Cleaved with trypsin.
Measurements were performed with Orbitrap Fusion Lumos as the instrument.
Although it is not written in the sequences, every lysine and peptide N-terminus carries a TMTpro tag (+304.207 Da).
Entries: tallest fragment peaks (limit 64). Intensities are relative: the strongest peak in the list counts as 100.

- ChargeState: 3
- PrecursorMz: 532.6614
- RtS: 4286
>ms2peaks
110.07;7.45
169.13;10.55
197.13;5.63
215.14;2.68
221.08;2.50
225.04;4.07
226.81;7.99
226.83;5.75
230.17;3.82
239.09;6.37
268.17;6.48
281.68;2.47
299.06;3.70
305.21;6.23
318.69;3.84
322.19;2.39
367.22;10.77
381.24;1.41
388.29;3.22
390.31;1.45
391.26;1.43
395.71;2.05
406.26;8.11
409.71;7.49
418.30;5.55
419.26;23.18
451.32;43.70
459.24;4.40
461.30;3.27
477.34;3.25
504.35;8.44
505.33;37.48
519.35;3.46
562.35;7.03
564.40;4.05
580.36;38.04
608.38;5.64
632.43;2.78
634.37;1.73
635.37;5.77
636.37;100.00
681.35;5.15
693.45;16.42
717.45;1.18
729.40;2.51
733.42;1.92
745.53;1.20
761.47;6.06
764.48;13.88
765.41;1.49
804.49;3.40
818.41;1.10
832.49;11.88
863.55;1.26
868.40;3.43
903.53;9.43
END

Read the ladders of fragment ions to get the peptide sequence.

The precursor at m/z 532.6614, charge 3+, has a neutral mass of 1594.962 Da.

Reading from the C-terminal end, the y series starts at water plus a proton (19.018):
y1 451.32: +432.30 = K(+304.21)
y2 580.36: +129.04 = E
y3 693.45: +113.09 = L/I
y4 764.48: +71.03 = A
y5 863.55: +99.07 = V
Remainder from the last y ion to MH+: 732.42 = an unread stretch

Stepping through the b ions from the N-terminus, beginning from a proton (1.007):
b1 406.26: +405.25 = T with the terminal +304.21
b2 505.33: +99.07 = V
b3 636.37: +131.04 = M
b4 733.42: +97.05 = P
b5 832.49: +99.07 = V
b6 903.53: +71.04 = A
Last b ion to whole peptide (MH+, less water): 674.43 = an unread stretch

TVMPVALEK matches; calculated mass 1594.961 Da. The masses do not tell L from I, so that choice is not read from the ladders.

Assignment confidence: 99%
Peaks accounted for:
* 169.13 = internal PV-28
* 197.13 = internal PV
* 268.17 = internal PVA
* 281.68 = y2-18^2
* 305.21 = intact tag
* 406.26 = b1
* 451.32 = y1
* 477.34 = a2
* 505.33 = b2
* 562.35 = y2-18
* 580.36 = y2
* 608.38 = a3
* 636.37 = b3
* 693.45 = y3
* 733.42 = b4
* 764.48 = y4
* 832.49 = b5
* 863.55 = y5
* 903.53 = b6